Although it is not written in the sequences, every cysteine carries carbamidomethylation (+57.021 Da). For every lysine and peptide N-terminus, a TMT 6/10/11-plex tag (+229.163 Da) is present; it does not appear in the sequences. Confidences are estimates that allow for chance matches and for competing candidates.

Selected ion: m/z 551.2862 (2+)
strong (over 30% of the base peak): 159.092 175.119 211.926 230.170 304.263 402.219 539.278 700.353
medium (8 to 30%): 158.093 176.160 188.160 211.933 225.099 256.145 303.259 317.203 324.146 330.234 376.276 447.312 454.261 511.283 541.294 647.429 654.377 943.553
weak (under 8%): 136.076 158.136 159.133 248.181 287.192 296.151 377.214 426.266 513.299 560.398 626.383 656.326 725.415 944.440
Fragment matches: 230.170 [tag ion], 402.219 [b2], 175.119 [y1], 700.353 [y5], 539.278 [b3], 159.092 [W immonium], 511.283 [a3], 158.093 [y1-NH3], 377.214 [y3], 287.192 [b1]
Proposed sequence: GDHWTTR
Probability: 0.95
Formula: C45[13C]4H73N14[15N]O14 | Calculated monoisotopic mass: 1100.5566 Da | Error: +1.1 ppm | Explained intensity: 51% | Protein match: Eukaryotic translation initiation factor 3 subunit G (Eif3g, Q9Z1D1) | Measured neutral mass: 1100.558 Da | Residues whose order the peaks leave open: none

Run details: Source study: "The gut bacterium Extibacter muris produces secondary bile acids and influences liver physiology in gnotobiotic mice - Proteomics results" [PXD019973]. Species: Mus musculus. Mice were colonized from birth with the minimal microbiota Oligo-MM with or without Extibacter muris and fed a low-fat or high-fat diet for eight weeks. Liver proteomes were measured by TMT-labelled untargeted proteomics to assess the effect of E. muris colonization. Conditions of this sample: material: liver. Enzyme: trypsin. MS used: Q Exactive HF.